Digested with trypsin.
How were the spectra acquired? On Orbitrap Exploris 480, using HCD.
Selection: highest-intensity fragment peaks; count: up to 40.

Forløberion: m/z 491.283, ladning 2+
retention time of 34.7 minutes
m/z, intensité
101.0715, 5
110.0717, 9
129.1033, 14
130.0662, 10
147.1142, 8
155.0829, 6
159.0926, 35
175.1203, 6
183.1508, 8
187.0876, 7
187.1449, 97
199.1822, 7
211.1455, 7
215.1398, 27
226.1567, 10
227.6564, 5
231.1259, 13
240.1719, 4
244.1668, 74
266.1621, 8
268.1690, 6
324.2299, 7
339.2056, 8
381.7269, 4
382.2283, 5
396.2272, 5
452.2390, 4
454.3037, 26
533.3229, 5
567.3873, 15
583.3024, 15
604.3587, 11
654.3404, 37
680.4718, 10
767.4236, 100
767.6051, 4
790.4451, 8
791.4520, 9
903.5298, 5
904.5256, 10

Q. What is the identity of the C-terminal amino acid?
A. The residue is arginine (R).

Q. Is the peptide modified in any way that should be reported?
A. Modifications to report: none.

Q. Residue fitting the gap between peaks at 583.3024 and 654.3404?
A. Between the peaks lies a gap of 71.0380, matching alanine (A), for which the residue mass is 71.0371.

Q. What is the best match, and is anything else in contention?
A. TILANFFR (95%)

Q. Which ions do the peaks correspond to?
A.
* 175.12 = y1
* 187.14 = a2
* 215.14 = b2
* 583.30 = y4
* 654.34 = y5
* 767.42 = y6
Apparently also in the isolation window: KHPGIAWLLPIPK (3+), giving y1 147.11, y2 244.17, b2 266.16, y4 454.30, b5 533.32, y5 567.39, b6 604.36, y6 680.47, b7 790.45, b8 903.53